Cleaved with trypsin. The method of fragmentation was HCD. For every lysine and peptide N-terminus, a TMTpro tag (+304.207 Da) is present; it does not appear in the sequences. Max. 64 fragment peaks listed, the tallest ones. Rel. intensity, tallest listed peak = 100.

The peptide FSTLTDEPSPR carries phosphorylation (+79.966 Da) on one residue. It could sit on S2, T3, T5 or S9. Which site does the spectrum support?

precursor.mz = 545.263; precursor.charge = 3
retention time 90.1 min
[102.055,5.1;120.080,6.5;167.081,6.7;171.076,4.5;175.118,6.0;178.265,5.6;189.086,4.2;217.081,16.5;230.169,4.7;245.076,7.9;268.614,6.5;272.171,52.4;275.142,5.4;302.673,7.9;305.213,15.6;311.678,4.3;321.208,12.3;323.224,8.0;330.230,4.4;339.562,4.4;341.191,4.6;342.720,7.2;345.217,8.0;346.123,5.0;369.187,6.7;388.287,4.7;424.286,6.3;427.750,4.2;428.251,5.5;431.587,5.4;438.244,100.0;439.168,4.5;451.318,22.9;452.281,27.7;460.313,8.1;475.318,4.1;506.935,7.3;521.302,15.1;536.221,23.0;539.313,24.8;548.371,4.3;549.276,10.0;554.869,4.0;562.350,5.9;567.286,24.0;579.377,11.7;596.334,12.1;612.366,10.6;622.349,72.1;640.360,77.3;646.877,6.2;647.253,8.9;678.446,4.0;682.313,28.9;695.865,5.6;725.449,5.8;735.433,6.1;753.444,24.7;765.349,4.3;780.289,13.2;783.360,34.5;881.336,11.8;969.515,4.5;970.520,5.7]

Checked against y4 2+ at 268.614, y4 at 536.221 and y6 at 780.289: S9 fits, no fit for T5. Compatible with y4 at 536.221, b3 at 640.360 and b4 at 753.444: S9. Not compatible: T3. S9 fits b2 at 539.313, b3 at 640.360 and b4 at 753.444; the alternative, S2, fails to. The modification lies on S9, hence FSTLTDEPS[Phospho]PR.

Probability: 99%
Identified fragments: y4-H3PO4 at 438.24 | b3 at 640.36 | b3-H2O at 622.35 | y2 at 272.17 | y7-H3PO4 at 783.36 | y6-H3PO4 at 682.31 | b1 at 452.28 | b2 at 539.31 | b4 at 753.44 | y5-H3PO4 at 567.29 | y4 at 536.22 | internal TD at 217.08 | intact tag at 305.21 | b2-H2O at 521.30 | y6 at 780.29 | y7 at 881.34 | a3 at 612.37 | y5-H2O at 647.25 | internal DE at 245.08 | y4 2+ at 268.61 | Imm-F at 120.08 | a1 at 424.29 | b4-H2O at 735.43 | y1 at 175.12 | a4 at 725.45 | Imm-E at 102.06 | internal TDE at 346.12 | y3-H3PO4 at 341.19 | b6 at 969.52 | y3 at 439.17 | internal ST-H2O at 171.08 | internal ST at 189.09